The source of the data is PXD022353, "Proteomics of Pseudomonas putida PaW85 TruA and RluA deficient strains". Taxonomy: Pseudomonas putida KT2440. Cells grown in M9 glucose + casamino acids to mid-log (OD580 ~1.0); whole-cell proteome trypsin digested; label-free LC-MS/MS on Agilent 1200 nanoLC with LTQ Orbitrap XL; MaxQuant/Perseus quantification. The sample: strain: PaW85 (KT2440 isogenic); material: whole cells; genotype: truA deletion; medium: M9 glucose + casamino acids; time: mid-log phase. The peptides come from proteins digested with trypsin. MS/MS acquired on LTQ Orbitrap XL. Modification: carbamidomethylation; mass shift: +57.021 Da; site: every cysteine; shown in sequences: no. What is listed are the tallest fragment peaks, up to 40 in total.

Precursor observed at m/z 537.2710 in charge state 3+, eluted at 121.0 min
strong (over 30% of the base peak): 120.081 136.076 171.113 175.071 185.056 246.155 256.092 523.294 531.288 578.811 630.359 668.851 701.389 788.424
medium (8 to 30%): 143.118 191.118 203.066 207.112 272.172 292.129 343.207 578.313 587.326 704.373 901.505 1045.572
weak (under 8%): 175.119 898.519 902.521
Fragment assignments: 175.119 (y1 +R), 272.172 (y2 +P), 343.207 (y3 +A), 898.519 (y8), 1045.572 (y9 +F), 523.294 (y9++), 587.326 (y10++ +Q), 668.851 (y11++ +Y), 704.373 (y12++ +A), 203.066 (b2 +DS), 578.313 (y10-H2O++), 578.811 (y10-NH3++), 185.056 (b2-H2O), 256.092 (b3-H2O), 175.071 (a2), 292.129 (int. YQ), 120.081 (imm. F), 136.076 (imm. Y)
Interpretation: DSAYQFAQDKLAPR - 99%
Elemental formula: C71H108N20O23; Theoretical neutral mass: 1608.7896 Da; Precursor error: +1.0 ppm; Share of listed intensity explained: 60%; Backbone bonds with an ion: 8 of 13; Protein: glutaryl-CoA dehydrogenase (ETF) (gcdH, Q88RH2); Protein positions: 28-41; Organism: Pseudomonas putida
Another precursor seems to contribute: VALSAVVADAR (2+, m/z 536.31): 171.113 (b2), 246.155 (y2), 531.288 (y5), 630.359 (y6), 701.389 (y7), 788.424 (y8), 901.505 (y9)